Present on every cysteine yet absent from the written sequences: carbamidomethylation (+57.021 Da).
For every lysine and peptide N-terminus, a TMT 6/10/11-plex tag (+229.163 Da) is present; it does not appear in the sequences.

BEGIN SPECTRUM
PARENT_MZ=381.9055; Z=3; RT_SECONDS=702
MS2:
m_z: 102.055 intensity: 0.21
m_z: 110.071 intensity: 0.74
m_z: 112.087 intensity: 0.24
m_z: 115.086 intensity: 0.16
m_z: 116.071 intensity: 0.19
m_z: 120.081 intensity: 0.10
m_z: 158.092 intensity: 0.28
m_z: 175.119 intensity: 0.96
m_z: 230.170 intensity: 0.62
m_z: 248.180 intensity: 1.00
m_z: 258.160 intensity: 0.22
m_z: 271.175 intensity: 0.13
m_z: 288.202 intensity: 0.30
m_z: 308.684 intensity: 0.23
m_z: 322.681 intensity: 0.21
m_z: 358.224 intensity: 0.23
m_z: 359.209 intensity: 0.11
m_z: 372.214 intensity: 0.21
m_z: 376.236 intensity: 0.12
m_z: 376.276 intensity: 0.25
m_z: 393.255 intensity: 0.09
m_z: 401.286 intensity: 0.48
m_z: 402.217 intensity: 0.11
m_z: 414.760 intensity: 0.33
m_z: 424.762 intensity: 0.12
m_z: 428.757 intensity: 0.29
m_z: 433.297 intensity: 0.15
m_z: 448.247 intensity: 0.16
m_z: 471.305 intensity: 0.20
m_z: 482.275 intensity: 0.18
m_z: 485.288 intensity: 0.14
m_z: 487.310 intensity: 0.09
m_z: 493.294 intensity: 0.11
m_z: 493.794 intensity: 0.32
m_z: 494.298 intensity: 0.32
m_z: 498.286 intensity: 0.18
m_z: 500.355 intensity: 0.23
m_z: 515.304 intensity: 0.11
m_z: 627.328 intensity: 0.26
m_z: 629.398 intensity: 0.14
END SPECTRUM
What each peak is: [(175.119, "y1 +R"), (288.202, "y2 +L"), (401.286, "y3 +L"), (500.355, "y4 +V"), (629.398, "y5 +E"), (393.255, "y6++ +R"), (359.209, "b1 +E"), (258.160, "b2++ +R"), (322.681, "b3++ +E"), (372.214, "b4++ +V"), (428.757, "b5++ +L"), (158.092, "y1-NH3"), (271.175, "y2-NH3"), (498.286, "b2-NH3"), (627.328, "b3-NH3"), (102.055, "E immonium"), (112.087, "R-NH3 immonium"), (230.170, "whole tag")]
Proposed peptides:
1. EREVLLR (99%)
Elemental formula: C47[13C]4H91N14[15N]O14; Calculated mass: 1142.6974 Da; Explained intensity: 49%; Backbone bonds with an ion: 6 of 6; Residues the ladder does not order: none

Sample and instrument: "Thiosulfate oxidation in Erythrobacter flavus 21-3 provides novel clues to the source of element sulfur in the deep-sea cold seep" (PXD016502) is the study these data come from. Sample species: Qipengyuania flava. Conditions of this sample: strain: 21-3; genome: CP032228; material: cells; genotype: wild type; medium: 2216E marine broth in artificial seawater. Proteolysis was carried out with trypsin. How were the spectra acquired? On Q Exactive Plus, using HCD.